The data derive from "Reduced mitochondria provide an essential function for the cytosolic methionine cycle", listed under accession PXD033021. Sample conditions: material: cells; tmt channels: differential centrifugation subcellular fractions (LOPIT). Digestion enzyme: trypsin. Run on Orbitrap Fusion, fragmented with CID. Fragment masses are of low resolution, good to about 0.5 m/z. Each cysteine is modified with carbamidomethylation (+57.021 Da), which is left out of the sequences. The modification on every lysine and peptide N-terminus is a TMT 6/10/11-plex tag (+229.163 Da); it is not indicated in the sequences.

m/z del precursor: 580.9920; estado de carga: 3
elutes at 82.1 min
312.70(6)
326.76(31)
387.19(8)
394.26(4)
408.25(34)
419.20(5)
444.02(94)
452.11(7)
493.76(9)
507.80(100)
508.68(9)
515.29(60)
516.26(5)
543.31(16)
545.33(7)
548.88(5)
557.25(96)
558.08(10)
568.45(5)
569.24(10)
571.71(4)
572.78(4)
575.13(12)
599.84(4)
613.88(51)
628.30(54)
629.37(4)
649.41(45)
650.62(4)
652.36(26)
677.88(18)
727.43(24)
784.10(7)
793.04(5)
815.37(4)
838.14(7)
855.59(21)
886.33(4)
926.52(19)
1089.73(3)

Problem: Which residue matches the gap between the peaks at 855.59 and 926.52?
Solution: The spacing of 70.93 matches alanine (A), whose residue mass is 71.04.

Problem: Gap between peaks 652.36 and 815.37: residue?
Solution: The difference is 163.01, which corresponds to tyrosine (Y), residue mass 163.06.

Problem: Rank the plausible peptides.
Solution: LTAHYAQVLAGPDR
P(correct): 99%

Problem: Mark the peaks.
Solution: b7++ (507.80); b8++ (557.25); b6++ or y4+ (444.02); y5+ or b3+ (515.29); y6+ (628.30); y11++ or b9++ (613.88); y12++ or b10++ (649.41); b5++ (408.25); b4++ (326.76); b4+ (652.36); y7+ (727.43); y8+ (855.59); y9+ (926.52); b11++ (677.88); precursor-H2O+++ (575.13); y3+ (387.19); y10++ (545.33); b13++ (784.10); y8-H2O++ (419.20); b6+ (886.33); b5+ (815.37); y6+ iso1 (629.37)

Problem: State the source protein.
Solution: Membrane-associated apoptosis protein (PAPYR_1946, A0ABQ8UUG7), residues 457 to 470.

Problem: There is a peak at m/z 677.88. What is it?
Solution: m/z 677.88 is assigned as b11++, that is, the first 11 residues (LTAHYAQVLAG), charge 2+.

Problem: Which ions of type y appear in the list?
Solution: y3, y6, y7, y8, y9 and y10.

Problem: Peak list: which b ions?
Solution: b4, b5, b6, b7, b8, b11 and b13.